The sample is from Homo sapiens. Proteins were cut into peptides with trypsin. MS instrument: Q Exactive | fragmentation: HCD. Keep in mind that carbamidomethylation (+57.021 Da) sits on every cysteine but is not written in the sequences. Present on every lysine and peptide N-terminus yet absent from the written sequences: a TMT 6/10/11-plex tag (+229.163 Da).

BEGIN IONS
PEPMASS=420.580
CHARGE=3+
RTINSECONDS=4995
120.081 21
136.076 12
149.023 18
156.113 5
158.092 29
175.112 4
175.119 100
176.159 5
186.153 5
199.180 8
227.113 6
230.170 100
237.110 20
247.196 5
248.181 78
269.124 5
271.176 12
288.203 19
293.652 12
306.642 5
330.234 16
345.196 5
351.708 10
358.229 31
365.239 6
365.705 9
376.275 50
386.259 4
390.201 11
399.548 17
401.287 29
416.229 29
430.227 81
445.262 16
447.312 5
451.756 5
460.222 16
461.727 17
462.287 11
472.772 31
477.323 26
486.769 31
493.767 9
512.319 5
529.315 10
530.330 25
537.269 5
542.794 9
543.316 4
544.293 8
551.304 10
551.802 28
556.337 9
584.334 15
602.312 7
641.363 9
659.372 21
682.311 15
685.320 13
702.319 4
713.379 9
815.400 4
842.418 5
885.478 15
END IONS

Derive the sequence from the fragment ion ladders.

The precursor's neutral mass is 1258.718 Da, given m/z 420.580 and charge 3+.

y-ion ladder, read starting at the C-terminus, from H2O plus a proton (19.018):
y1 175.119: +156.101 = R
y2 288.203: +113.084 = L/I
y3 401.287: +113.084 = L/I
y4 530.330: +129.043 = E
y5 659.372: +129.042 = E
The gap from the last y ion to the whole peptide (MH+) is 600.35, which corresponds to an unresolved gap

b ladder from the N-terminus, baseline proton = 1.007:
b1 358.229: +357.222 = Q with the terminal +229.16
b2 445.262: +87.033 = S

From b 445.262, y 659.372 and the neutral mass: 156.10 = R

We match the spectrum to QSREELIR, calculated mass 1258.720 Da. Note that the steps do not separate L from I.

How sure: 99%
Identified fragments: y1+ 175.119; y2+ 288.203; y3+ 401.287; y4+ 530.330; y5+ 659.372; y7++ 451.756; b1+ 358.229; b2+ 445.262; b4++ 365.705; b5++ 430.227; b6++ 486.769; b7++ 543.316; y1-NH3+ 158.092; y2-NH3+ 271.176; y4-H2O+ 512.319; y5-H2O+ 641.363; y7-NH3+ 885.478; b3-NH3+ 584.334; b4-NH3+ 713.379; b5-NH3+ 842.418; a1+ 330.234; intact tag 230.170